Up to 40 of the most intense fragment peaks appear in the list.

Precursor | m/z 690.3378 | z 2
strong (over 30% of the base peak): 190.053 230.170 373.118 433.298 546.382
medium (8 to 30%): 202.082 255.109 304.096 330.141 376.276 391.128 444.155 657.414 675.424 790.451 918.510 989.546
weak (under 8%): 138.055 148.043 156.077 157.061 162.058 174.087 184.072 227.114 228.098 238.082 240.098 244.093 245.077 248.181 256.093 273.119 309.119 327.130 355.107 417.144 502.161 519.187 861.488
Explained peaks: 376.276: y1, 433.298: y2, 546.382: y3, 675.424: y4, 790.451: y5, 861.488: y6, 918.510: y7, 989.546: y8, 190.053: b1, 304.096: b2, 391.128: b3, 519.187: b5, 657.414: y4-H2O, 240.098: b2-CH4SO, 327.130: b3-CH4SO, 373.118: b3-H2O, 444.155: b4-H2O, 502.161: b5-NH3, 162.058: a1, 174.087: int. NS-CO, 184.072: int. NS-H2O, 202.082: int. NS, 244.093: int. GAD, 245.077: int. DE, 255.109: int. NSA-H2O, 273.119: int. NSA, 330.141: int. NSAG, 230.170: cleaved tag
Interpretation: (ac)-M(ox)NSAGADEIGK(tmt)
Est. probability: 0.99
Mods: acetylation on the N-terminus, oxidation on M1 and a TMT 6/10/11-plex tag on K11 | Elemental formula: C53[13C]4H95N14[15N]O22S | Monoisotopic mass: 1378.6601 Da | Precursor error: +0.7 ppm | Cleavages seen: 10 of 10 | From protein: DAZ-associated protein 1 (Dazap1, A0A8J8XF56) | Taxon: Rattus norvegicus | Order not fixed by the main ion series: none

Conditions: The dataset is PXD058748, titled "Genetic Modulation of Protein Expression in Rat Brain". Source species: Rattus norvegicus. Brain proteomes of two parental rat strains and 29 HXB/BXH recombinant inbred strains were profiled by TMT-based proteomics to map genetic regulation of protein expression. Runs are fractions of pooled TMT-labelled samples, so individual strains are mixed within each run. Recorded for this sample: material: whole brain. Protease: trypsin. Spectra from Orbitrap Fusion, fragmentation method HCD.